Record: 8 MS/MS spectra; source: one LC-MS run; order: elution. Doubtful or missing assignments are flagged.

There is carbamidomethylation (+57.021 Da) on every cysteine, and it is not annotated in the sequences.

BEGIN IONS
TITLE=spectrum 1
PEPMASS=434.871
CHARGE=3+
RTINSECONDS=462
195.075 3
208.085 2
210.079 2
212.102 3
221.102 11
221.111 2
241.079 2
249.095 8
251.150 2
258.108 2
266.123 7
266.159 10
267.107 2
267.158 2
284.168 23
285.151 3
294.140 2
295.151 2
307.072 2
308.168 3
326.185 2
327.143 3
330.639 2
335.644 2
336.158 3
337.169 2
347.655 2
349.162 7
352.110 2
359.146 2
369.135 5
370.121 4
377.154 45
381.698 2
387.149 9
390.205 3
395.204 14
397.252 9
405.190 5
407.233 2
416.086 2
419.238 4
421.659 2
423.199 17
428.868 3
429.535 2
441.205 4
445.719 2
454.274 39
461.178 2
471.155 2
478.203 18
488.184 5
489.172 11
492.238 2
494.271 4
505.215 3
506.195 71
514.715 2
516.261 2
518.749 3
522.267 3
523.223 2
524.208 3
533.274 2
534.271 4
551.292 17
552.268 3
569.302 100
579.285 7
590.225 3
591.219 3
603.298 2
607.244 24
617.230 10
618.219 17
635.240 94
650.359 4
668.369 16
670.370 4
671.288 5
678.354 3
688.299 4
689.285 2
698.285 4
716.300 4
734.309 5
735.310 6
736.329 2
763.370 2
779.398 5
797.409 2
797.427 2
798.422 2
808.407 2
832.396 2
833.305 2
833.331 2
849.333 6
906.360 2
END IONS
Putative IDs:
  EHQE(-h2o)EVDGLHK [about even, 50%]
  EHQEE(-h2o)VDGLHK [less likely, 15%]
  E(-h2o)HQEEVDGLHK [less likely, 10%]
  something else [less likely, 25%]
Too few site-determining ions to place the modification firmly.
Measured neutral mass: 1301.591 Da
Labelled peaks under the best match:
mz,ion
241.079,E(-h2o)E internal
249.095,b2-H2O
251.150,LH internal
266.123,HQ internal
266.159,y2-H2O
267.107,b2
284.168,y2
285.151,y5++
308.168,GLH internal
359.146,b6-NH3++
369.135,QE(-h2o)E internal
377.154,b3-H2O
390.205,y7-H2O++
397.252,y3
423.199,DGLH internal
428.868,prec-H2O+++
445.719,y8-H2O++
454.274,y4
478.203,a4
488.184,b4-H2O
489.172,b4-NH3
506.195,b4
518.749,y9++
551.292,y5-H2O
552.268,y5-NH3
569.302,y5
607.244,a5
617.230,b5-H2O
618.219,b5-NH3
635.240,b5
650.359,y6-H2O
668.369,y6
716.300,b6-H2O
734.309,b6
779.398,y7-H2O
797.409,y7
849.333,b7
906.360,b8

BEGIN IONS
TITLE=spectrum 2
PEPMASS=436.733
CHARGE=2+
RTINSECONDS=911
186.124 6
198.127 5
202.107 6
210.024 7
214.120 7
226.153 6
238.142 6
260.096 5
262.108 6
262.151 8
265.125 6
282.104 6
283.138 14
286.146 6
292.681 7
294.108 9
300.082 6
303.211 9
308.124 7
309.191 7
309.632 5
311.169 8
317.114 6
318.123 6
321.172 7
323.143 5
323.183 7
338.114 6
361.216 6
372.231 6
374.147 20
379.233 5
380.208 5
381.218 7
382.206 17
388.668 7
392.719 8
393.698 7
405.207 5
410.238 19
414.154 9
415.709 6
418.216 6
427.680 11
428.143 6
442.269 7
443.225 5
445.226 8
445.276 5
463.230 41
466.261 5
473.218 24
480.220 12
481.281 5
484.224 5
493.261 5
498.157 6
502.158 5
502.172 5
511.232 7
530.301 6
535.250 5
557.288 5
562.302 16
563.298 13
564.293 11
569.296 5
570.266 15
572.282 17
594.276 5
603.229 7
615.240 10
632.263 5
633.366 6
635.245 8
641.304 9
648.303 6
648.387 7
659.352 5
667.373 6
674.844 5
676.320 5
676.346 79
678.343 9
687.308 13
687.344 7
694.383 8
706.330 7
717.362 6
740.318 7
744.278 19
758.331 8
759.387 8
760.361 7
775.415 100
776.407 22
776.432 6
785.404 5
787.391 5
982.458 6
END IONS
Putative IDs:
  PVNVCVGK [almost certain, 98%]
Mods: only the fixed ones; Chemical formula: C37H65N11O11S; Explained intensity: 33%; Protein match: Alpha-1,2-mannosyltransferase ALG9 (ALG9, Q9H6U8); Measured neutral mass: 871.451 Da; Order not shown by the fragments: V6-K8
Labelled peaks:
mz,ion
186.124,y2-H2O
311.169,b3
374.147,NVC internal
410.238,b4
463.230,y4
473.218,VNVC internal
562.302,y5
570.266,b5
676.346,y6
775.415,y7

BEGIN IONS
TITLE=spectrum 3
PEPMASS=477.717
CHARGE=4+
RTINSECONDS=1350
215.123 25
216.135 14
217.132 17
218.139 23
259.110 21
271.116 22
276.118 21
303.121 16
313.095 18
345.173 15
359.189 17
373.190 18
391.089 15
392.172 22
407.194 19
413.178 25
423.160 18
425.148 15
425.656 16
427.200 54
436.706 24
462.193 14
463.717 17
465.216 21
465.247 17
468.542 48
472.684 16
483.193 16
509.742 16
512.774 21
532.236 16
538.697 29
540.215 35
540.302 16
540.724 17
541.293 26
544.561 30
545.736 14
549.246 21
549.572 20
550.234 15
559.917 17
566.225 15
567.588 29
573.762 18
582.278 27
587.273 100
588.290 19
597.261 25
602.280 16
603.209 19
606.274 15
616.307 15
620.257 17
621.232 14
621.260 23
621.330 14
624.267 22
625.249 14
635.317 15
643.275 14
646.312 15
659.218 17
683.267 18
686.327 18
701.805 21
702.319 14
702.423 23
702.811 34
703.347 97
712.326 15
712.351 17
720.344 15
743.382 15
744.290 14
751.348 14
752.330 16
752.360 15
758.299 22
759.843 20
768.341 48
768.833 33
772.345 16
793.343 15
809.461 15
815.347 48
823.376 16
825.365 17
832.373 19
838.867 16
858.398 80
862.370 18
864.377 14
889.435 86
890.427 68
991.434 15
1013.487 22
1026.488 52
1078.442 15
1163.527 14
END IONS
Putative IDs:
  MLQDQEHHWYLHDR [almost certain, 99%]
Mods: none; Chemical formula: C84H118N26O24S; Explained intensity: 24%; Protein match: Kallistatin (SERPINA4, P29622); Measured neutral mass: 1906.839 Da; Order not shown by the fragments: M1-L2, D4-E6, Y10-L11, H12-R14
Labelled peaks:
mz,ion
373.190,b3
427.200,y3
436.706,y6-NH3++
573.762,y8-NH3++
582.278,y8++
624.267,HHWY internal
686.327,y5-NH3
702.319,y10-NH3++
703.347,y5
759.843,y11-NH3++
768.341,y11++
823.376,y12-H2O++
832.373,y12++
864.377,b7-H2O
889.435,y6
1026.488,y7
1163.527,y8

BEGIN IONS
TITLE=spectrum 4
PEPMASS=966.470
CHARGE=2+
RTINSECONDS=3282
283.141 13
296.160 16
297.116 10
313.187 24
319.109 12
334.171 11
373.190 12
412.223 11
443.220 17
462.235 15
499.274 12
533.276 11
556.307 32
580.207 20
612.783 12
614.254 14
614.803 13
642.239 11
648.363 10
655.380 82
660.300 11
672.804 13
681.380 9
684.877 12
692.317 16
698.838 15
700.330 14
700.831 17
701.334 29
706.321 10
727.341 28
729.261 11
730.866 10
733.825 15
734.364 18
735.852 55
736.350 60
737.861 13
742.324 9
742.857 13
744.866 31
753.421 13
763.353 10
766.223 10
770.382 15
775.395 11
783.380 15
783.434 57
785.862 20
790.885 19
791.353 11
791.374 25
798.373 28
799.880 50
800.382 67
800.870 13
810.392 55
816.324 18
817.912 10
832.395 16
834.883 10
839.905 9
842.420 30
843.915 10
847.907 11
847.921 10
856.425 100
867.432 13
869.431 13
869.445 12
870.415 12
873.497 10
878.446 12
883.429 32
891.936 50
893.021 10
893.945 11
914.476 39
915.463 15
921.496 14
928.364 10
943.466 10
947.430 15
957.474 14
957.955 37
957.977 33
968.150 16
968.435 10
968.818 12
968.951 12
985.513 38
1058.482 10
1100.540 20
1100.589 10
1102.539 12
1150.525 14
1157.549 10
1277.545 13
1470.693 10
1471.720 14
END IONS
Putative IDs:
  KENALVQMADGNQAQLAM [almost certain, 99%]
Mods: none; Chemical formula: C79H134N24O28S2; Explained intensity: 52%; Protein match: Polypyrimidine tract-binding protein 1 (PTBP1, P26599); Measured neutral mass: 1930.925 Da; Order not shown by the fragments: K1-A4, N12-Q13
Labelled peaks:
mz,ion
313.187,AQL internal
443.220,b4
462.235,y4
533.276,y5
556.307,b5
655.380,b6
700.330,b13++
700.831,b13++ 13C
701.334,b13++ 13C2
727.341,b14-NH3++
735.852,b14++
736.350,b14++ 13C
783.434,b7
790.885,b15-H2O++
791.374,b15-NH3++
799.880,b15++
800.382,b15++ 13C
832.395,y8
847.907,b16-NH3++
856.425,b16++
883.429,b17-NH3++
891.936,b17++
914.476,b8
947.430,y9
957.474,prec-H2O++
957.955,prec-NH3++
985.513,b9
1100.540,b10
1157.549,b11
1277.545,y12
1470.693,b14
1471.720,y14-H2O

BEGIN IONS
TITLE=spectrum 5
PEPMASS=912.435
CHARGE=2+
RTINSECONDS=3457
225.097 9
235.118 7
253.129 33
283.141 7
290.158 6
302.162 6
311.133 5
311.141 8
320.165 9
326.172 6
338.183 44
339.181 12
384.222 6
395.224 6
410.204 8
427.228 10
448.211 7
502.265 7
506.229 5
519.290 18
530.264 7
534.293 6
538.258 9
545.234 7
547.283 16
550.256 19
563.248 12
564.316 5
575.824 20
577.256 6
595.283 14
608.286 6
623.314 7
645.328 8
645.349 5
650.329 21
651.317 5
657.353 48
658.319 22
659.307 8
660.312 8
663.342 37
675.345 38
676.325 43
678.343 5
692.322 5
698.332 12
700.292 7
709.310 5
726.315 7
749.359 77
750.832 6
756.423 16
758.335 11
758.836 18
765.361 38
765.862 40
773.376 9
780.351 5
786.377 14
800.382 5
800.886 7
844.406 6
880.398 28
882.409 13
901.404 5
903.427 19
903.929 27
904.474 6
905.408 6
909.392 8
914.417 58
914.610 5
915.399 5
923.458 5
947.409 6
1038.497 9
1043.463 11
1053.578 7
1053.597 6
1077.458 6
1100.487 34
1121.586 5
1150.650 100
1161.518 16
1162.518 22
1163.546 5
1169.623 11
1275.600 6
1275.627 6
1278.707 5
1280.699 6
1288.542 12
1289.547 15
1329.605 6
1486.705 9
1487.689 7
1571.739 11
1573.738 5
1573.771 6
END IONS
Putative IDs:
  HSLPDLPYDYGALEPH [almost certain, 99%]
Mods: none; Chemical formula: C84H118N20O26; Explained intensity: 24%; Protein match: Superoxide dismutase [Mn], mitochondrial (SOD2, P04179); Measured neutral mass: 1822.855 Da; Order not shown by the fragments: H1-S2, P4-D5, P7-Y8, G11-A12, L13-E14, P15-H16
Labelled peaks:
mz,ion
225.097,b2
235.118,y2-H2O
253.129,y2
320.165,b3-H2O
326.172,LPD internal
338.183,b3
550.256,b5
623.314,y6
645.328,b6-H2O
663.342,b6
786.377,y7
800.382,y14++
800.886,y14++ 13C
901.404,y8
903.427,prec-H2O++
903.929,prec-NH3++
923.458,b8
1038.497,b9
1161.518,y10
1162.518,y10 13C
1329.605,b12
1486.705,y13
1571.739,b14

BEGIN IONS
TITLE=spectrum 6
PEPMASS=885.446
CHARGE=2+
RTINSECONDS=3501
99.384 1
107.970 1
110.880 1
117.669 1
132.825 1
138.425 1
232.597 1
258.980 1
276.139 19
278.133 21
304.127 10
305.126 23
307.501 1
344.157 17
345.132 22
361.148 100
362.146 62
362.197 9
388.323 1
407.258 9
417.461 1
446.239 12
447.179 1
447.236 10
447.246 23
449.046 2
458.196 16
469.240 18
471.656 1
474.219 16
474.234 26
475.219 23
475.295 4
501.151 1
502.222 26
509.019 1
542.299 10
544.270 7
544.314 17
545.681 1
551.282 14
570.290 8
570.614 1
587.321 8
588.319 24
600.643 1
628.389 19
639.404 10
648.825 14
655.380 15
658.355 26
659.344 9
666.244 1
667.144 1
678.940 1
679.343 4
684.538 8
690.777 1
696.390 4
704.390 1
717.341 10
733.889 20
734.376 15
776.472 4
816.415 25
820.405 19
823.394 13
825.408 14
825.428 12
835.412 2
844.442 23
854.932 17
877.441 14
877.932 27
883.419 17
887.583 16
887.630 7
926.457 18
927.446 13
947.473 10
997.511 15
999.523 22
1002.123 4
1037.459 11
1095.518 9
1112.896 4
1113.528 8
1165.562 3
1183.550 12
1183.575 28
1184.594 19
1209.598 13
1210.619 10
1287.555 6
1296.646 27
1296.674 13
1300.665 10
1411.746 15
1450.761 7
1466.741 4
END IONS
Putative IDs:
  (+26)-NYGILADATEQVGQHK [highly likely, 90%]
Mods: an acetaldehyde adduct on the N-terminus; Explained intensity: 31%; Protein match: Apoptosis inhibitor 5 (API5, Q9BZZ5); Measured neutral mass: 1768.877 Da; Order not shown by the fragments: N1-Y2, Q11-K16
Labelled peaks:
mz,ion
276.139,a2
304.127,b2
361.148,b3
446.239,a4
474.234,b4
570.290,b5-NH3
587.321,b5
648.825,y12++
658.355,b6
679.343,y6-NH3
696.390,y6
733.889,y14++
825.428,y7
926.457,y8
927.446,b9-H2O
997.511,y9
1095.518,y10-NH3
1165.562,y11-H2O
1183.575,y11
1296.646,y12
1466.741,y14

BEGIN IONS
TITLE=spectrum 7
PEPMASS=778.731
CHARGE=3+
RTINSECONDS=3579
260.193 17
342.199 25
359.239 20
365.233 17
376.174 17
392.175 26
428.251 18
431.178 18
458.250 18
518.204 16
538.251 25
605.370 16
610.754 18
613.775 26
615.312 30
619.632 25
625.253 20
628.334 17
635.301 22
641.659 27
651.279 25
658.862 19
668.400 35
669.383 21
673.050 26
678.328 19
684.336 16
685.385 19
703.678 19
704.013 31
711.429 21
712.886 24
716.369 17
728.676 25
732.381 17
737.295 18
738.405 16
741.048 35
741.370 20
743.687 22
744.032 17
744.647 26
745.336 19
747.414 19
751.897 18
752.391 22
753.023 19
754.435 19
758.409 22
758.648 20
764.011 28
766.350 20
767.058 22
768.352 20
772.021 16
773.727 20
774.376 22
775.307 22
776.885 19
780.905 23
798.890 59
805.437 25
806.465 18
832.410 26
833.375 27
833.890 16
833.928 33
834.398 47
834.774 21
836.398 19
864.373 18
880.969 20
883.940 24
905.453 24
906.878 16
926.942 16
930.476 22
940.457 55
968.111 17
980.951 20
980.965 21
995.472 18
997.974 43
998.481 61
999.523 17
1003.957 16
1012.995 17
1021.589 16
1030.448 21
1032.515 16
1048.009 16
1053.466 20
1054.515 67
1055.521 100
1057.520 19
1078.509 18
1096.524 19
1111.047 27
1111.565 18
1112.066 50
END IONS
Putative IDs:
  ILLDNVAAEQAHNLPSCPMLK [about even, 45%]
  something else [about even, 55%]
Measured neutral mass: 2333.171 Da
Labelled peaks:
mz,ion
260.193,y2
668.400,b6
751.897,b14++
832.410,y7
833.890,y15++
940.457,y17++
997.974,y18++
998.481,y18++ 13C
1054.515,y19++
1111.047,y20++

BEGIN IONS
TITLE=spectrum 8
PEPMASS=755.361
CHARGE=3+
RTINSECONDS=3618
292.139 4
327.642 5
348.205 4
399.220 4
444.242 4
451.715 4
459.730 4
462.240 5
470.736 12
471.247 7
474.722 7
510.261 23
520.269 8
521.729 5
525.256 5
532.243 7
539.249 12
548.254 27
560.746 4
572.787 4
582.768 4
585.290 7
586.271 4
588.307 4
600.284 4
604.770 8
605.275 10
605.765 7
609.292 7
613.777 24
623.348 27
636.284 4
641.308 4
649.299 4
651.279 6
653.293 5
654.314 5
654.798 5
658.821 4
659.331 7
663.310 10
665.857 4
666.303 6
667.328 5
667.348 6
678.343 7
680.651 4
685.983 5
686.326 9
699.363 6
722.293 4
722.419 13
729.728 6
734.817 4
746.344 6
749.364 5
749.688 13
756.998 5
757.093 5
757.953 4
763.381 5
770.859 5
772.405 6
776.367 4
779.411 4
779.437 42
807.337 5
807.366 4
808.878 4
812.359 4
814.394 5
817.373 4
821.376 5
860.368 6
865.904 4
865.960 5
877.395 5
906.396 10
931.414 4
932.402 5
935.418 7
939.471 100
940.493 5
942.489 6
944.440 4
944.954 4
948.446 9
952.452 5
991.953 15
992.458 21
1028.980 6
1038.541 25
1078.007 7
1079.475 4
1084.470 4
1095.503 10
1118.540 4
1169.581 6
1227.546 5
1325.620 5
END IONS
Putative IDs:
  QYKPSASN(deam)AFMVCGVLYATR [more likely than not, 65%]
  Q(deam)YKPSASNAFMVCGVLYATR [less likely, 10%]
  something else [less likely, 25%]
Too few site-determining ions to place the modification firmly.
Measured neutral mass: 2263.061 Da
Labelled peaks under the best match:
mz,ion
474.722,b9++
510.261,y4
539.249,b10-H2O++
548.254,b10++
585.290,y10++
604.770,b11-H2O++
605.275,b11-NH3++
613.777,b11++
623.348,y5
654.314,b12-H2O++
654.798,b12-NH3++
658.821,y11++
663.310,b12++
722.419,y6
734.817,b13-NH3++
749.364,prec-H2O+++
749.688,prec-NH3+++
779.437,y7
812.359,b15-H2O++
821.376,b15++
860.368,b8-NH3
865.904,y16-NH3++
877.395,b8
931.414,b9-NH3
939.471,y8
948.446,b9
1038.541,y9
1095.503,b10
1169.581,y10
1325.620,b12

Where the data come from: The sample comes from Homo sapiens. Proteolysis: trypsin. Note that the instrument was autoflex.